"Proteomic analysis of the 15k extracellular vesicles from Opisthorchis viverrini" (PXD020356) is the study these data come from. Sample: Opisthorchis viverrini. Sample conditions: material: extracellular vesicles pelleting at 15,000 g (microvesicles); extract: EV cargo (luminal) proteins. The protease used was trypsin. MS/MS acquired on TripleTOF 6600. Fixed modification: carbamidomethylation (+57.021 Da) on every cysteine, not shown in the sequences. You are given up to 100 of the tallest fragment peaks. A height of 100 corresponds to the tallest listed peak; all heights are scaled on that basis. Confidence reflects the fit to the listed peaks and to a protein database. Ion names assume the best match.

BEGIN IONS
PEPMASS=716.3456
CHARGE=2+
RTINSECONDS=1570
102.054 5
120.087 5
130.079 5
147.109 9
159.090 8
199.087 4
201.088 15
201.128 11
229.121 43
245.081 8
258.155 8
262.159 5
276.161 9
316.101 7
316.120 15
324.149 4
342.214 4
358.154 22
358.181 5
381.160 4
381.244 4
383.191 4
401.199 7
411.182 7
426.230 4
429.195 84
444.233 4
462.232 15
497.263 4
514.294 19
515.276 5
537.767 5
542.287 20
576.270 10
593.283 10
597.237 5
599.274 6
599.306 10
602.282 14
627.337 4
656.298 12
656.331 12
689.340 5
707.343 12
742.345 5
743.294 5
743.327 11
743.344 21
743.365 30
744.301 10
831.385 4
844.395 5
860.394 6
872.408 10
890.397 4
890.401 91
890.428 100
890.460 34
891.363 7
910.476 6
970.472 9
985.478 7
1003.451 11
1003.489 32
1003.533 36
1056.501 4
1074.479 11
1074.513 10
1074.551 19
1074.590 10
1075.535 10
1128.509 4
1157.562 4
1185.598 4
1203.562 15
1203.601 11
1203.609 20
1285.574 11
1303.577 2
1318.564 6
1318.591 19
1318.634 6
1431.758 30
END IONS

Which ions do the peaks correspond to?
m/z 102.054: imm(E)
m/z 147.109: y1
m/z 159.090: imm(W)
m/z 201.088: internal-EA
m/z 229.121: b2
m/z 276.161: y2
m/z 358.154: b3
m/z 401.199: a4
m/z 411.182: b4-H2O
m/z 429.195: b4
m/z 462.232: y3
m/z 537.767: y9^2
m/z 542.287: b5
m/z 593.283: y10-H2O^2
m/z 602.282: y10^2
m/z 656.298: y5
m/z 689.340: b6
m/z 707.343: precursor-H2O^2
m/z 743.344: y6
m/z 872.408: y7-H2O
m/z 890.428: y7
m/z 970.472: b9
m/z 985.478: y8-H2O
m/z 1003.489: y8
m/z 1056.501: y9-H2O
m/z 1074.551: y9
m/z 1203.562: y10
m/z 1285.574: b11
m/z 1318.591: y11

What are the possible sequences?
1. LDEAIFSGHWEK (prob. 99%)